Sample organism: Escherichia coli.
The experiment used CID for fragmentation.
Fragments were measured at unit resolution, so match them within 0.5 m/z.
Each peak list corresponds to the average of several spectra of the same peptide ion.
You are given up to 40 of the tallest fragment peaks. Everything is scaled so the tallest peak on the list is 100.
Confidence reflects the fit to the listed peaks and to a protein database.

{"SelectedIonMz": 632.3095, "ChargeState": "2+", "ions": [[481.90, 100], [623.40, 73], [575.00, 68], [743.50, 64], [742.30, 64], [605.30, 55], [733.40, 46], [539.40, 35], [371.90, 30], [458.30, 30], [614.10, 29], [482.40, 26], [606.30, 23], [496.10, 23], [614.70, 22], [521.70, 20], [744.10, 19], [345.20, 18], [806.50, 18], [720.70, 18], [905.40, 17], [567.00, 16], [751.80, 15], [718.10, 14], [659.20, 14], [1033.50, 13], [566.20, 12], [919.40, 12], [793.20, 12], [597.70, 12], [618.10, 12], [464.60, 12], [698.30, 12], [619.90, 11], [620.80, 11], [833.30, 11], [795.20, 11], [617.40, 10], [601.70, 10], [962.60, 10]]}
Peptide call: DADGYHFILGR (0.99)
Cleavages seen: 8 of 10
Species: Escherichia coli
Fragment matches: 345.20 y3, 371.90 y6²⁺, 458.30 y4, 481.90 y8²⁺, 539.40 y9²⁺, 575.00 y10²⁺, 605.30 y5, 606.30 y5 M+1, 623.40 precursor-H2O²⁺, 659.20 b6, 742.30 y6, 905.40 y7, 919.40 b8, 962.60 y8